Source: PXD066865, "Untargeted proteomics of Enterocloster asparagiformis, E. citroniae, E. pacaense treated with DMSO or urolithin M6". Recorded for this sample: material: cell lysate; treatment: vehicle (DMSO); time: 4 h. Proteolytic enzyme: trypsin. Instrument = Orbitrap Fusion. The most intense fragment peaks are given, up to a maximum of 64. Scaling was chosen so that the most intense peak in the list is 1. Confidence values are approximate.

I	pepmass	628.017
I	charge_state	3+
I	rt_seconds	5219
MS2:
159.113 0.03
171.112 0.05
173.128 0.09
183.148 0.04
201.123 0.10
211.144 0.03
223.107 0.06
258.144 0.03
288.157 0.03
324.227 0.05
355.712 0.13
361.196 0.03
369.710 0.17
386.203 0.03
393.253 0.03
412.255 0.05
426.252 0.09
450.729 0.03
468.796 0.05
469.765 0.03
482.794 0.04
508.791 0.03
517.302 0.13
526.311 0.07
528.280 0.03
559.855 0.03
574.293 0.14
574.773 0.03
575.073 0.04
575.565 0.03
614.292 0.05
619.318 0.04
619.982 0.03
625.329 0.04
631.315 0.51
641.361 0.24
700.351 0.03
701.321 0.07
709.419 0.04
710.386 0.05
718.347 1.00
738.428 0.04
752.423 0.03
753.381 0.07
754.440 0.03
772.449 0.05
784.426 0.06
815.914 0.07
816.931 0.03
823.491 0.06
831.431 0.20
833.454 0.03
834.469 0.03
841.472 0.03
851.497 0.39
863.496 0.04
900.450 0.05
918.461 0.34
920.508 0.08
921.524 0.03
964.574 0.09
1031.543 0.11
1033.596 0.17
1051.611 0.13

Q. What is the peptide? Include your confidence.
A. VADKNLPILSLSGGNQQK (0.99)

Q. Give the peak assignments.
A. y5 = 574.29 | y6 = 631.32 | y7 = 718.35 | y8 = 831.43 | y9 = 918.46 | y10 = 1031.54 | b2 = 171.11 | b5 = 528.28 | b6 = 641.36 | b7^2 = 369.71 | b8 = 851.50 | b8^2 = 426.25 | b9 = 964.57 | b9^2 = 482.79 | b10 = 1051.61 | b10^2 = 526.31 | y3-NH3 = 386.20 | y6-NH3 = 614.29 | y7-NH3 = 701.32 | y9-H2O = 900.45 | y9-H2O^2 = 450.73 | b7-NH3^2 = 361.20 | b8-NH3 = 834.47 | b10-H2O = 1033.60 | b10-H2O^2 = 517.30 | a3 = 258.14 | int. LS-CO = 173.13 | int. LP-CO = 183.15 | int. LS = 201.12 | int. LP = 211.14 | int. SLS = 288.16 | int. LPI = 324.23

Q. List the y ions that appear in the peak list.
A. y5, y6, y7, y8, y9 and y10.

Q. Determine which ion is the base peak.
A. m/z 718.347: y7, the last 7 residues (SGGNQQK), charge 1+.

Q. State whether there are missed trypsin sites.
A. The count is 1, after K4.

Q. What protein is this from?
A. Sugar ABC transporter ATP-binding protein (WMQ36_02015, A0ABV1D022, Enterocloster hominis), residues 401 to 418.